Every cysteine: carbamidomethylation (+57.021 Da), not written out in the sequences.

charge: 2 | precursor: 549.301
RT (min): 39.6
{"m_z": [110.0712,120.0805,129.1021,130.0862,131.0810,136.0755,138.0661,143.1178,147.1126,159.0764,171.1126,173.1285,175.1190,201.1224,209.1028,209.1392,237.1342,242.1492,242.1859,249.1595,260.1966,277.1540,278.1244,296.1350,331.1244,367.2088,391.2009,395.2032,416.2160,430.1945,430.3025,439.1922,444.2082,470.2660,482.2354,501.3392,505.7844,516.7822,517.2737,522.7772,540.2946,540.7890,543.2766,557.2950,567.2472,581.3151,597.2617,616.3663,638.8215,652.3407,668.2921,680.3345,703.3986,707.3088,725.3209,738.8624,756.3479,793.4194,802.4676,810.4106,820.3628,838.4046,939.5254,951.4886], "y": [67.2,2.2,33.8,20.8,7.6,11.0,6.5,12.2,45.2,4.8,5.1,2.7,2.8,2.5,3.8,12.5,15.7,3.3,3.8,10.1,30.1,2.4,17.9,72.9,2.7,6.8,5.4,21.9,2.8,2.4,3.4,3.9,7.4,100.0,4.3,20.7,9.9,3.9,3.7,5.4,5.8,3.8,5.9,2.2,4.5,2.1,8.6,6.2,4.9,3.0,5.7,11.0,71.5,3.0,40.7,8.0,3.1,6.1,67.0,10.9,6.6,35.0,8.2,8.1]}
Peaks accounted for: 470.2660 = y9++; 296.1350 = b3; 703.3986 = y7; 110.0712 = H immonium; 802.4676 = y8; 147.1126 = y1; 725.3209 = b8; 838.4046 = b9; 129.1021 = y1-H2O; 260.1966 = y2; 395.2032 = b4; 130.0862 = y1-NH3; 501.3392 = y5; 278.1244 = b3-H2O; 237.1342 = internal HV; 209.1392 = internal HV-CO; 143.1178 = internal GI-CO; 810.4106 = a9; 505.7844 = y10++; 597.2617 = b6; 939.5254 = y9; 951.4886 = b10; 131.0810 = a2; 367.2088 = a4; 616.3663 = y6; 540.2946 = precursor-H2O++; 171.1126 = internal GI; 159.0764 = b2; 482.2354 = b5; 439.1922 = internal HVSD; 209.1028 = internal AH; 242.1859 = y2-H2O; 540.7890 = precursor-NH3++; 430.3025 = y4; 242.1492 = internal AGI; 707.3088 = b8-H2O; 331.1244 = internal SDAG
Possible identities: {"SAHVSDAGIIK": "99%"}
Molecular formula: C47H80N14O16; Explained intensity: 86%; Backbone bonds with an ion: 10 of 10; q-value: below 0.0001

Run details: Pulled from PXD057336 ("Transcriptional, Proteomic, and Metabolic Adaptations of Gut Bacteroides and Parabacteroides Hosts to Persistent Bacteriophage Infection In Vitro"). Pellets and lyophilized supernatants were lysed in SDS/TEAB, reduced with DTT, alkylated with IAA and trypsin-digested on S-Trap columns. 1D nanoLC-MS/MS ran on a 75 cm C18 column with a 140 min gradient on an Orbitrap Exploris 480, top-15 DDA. Proteins were cut into peptides with trypsin. Run on Orbitrap Exploris 480, fragmented with HCD.